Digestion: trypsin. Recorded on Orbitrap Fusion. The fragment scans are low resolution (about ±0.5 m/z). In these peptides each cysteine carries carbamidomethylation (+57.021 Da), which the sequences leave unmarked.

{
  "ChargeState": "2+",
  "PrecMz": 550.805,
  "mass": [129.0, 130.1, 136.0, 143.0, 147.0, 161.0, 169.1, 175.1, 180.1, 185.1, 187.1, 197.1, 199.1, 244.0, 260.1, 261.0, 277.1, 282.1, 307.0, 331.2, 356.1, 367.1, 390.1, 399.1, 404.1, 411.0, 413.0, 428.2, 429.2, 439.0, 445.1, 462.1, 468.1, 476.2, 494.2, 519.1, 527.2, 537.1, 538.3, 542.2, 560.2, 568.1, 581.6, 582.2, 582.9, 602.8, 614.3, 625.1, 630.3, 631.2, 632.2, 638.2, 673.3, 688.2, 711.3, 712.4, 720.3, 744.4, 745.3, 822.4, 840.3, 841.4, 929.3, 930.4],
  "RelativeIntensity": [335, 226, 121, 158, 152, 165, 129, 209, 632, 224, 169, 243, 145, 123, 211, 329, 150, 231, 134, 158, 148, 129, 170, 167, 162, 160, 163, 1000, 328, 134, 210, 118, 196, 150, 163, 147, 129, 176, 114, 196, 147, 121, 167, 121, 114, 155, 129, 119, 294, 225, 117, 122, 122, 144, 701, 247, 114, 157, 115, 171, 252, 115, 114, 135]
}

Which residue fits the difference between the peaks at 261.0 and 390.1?
Taking the difference yields 129.1, in agreement with glutamate (E), residue mass 129.0.

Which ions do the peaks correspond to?
147.0	y1
260.1	y2
331.2	y3
428.2	y4
527.2	y5
614.3	y6
711.3	y7
356.1	y7++
840.3	y8
494.2	y9++
261.0	b2
390.1	b3
673.3	b6
129.0	y1-H2O
822.4	y8-H2O
429.2	y4 13C
712.4	y7 13C

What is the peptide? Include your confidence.
LM(ox)EPSVPALK
Match confidence: very strong, 99%

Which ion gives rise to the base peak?
At m/z 428.2 the ion is y4, which denotes the last 4 residues (PALK), charge 1+.

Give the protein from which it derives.
Isocitrate dehydrogenase [NADP] (Tery_0071, Q11A94), residues 451 to 460.

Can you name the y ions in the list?
y1, y2, y3, y4, y5, y6, y7, y8 and y9.